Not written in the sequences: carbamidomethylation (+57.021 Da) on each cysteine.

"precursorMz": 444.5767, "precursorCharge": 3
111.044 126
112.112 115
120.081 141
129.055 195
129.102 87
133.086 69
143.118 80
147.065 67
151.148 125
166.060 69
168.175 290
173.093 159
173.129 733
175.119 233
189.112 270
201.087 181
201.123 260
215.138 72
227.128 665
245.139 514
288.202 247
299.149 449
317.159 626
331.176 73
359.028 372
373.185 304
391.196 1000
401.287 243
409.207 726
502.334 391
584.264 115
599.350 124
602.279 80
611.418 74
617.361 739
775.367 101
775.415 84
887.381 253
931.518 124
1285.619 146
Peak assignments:
mz,ion
173.129,a2
175.119,y1
201.123,b2
288.202,y2
401.287,y3
502.334,y4
584.264,b7-H2O
599.350,y5-H2O
602.279,b7
617.361,y5
931.518,y9
Candidates, best first:
  SIAESGGIDTLLR | 0.99
Share of listed intensity explained: 31%
Bond coverage: 8 of 12
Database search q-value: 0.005

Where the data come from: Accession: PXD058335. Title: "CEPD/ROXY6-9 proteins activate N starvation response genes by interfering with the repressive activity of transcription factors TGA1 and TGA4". This sample is of Arabidopsis thaliana origin. Sample conditions: strain: Col-0; material: root; treatment: biotin 150 µM, 1 h; extract: streptavidin pull-down of biotinylated proteins. The protease here was trypsin. Data acquired on Q Exactive HF. The peak lists were processed by MaxQuant, which moves fragments of known charge to their 1+ m/z.